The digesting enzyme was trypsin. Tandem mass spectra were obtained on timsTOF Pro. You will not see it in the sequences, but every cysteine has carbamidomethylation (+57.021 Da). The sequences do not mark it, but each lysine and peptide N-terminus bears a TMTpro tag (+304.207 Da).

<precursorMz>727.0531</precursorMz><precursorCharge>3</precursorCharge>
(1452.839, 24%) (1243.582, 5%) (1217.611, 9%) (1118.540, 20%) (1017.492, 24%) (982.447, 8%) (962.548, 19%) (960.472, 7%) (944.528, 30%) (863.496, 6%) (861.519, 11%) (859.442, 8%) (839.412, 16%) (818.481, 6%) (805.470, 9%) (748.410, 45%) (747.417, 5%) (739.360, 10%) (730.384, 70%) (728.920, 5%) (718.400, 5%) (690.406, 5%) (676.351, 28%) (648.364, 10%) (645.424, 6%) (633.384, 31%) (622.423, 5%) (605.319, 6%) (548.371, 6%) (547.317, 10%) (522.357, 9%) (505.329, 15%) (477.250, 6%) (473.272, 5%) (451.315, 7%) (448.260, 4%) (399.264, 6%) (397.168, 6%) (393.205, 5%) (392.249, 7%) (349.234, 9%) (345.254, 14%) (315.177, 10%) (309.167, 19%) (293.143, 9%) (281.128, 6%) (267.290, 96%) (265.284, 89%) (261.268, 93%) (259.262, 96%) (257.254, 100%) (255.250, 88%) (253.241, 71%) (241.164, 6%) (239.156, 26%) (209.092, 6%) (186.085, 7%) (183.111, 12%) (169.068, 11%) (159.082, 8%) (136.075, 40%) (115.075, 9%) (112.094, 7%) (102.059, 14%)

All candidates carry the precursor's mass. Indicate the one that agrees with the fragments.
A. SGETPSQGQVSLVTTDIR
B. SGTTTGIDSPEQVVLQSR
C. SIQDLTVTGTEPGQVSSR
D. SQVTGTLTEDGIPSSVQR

Selected: C, SIQDLTVTGTEPGQVSSR. Tally of matched b and y ions: 2 for A, 1 for B, 10 for C and 2 for D.

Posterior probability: 99%
Peak annotations: 392.25 b1; 505.33 b2; 633.38 b3; 730.38 y7; 748.41 b4; 944.53 b6-H2O; 960.47 y9; 962.55 b6; 1017.49 y10; 1118.54 y11; 1217.61 y12